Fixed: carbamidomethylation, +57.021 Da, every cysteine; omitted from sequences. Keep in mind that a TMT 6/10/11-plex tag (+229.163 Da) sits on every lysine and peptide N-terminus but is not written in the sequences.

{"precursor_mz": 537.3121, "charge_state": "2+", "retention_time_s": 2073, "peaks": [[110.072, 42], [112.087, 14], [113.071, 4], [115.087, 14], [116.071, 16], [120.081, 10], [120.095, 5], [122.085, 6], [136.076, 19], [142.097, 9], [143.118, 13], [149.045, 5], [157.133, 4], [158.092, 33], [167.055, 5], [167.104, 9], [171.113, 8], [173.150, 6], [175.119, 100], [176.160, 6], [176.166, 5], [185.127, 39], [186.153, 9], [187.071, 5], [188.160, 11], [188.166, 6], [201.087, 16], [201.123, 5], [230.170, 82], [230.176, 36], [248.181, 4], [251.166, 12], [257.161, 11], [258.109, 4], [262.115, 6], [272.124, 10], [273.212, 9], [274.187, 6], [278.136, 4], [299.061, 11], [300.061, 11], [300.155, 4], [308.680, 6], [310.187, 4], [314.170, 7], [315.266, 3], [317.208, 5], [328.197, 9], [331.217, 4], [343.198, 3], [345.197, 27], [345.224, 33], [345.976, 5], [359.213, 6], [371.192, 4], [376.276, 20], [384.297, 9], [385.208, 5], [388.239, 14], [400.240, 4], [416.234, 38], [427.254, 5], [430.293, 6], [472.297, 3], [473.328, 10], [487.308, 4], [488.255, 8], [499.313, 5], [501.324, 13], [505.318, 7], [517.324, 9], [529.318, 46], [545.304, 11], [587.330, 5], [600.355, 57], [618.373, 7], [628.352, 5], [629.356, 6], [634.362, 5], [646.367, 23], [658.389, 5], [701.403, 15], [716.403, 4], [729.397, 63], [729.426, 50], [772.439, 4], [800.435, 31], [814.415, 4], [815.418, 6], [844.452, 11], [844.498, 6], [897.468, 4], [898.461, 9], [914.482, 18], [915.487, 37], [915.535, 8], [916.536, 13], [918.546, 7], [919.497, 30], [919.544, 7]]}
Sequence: DLAAAIDR, 75% / DALAAIDR, 10%
The peaks leave doubt about the order of one residue pair.
Fragment ions for the leading candidate: {"175.12": "y1", "230.17": "whole tag", "600.36": "b4", "729.43": "y7", "529.32": "b3", "158.09": "y1-NH3", "345.20": "b1", "112.09": "imm R-NH3", "501.32": "a3", "545.30": "y5", "300.16": "AID internal", "371.19": "AAID internal"}

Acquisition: Source species: Homo sapiens. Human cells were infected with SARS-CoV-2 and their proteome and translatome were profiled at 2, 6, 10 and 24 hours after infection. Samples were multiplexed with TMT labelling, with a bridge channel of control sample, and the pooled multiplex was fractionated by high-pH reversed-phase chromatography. The enzyme used for digestion was trypsin. MS/MS on Q Exactive HF, fragmentation by HCD.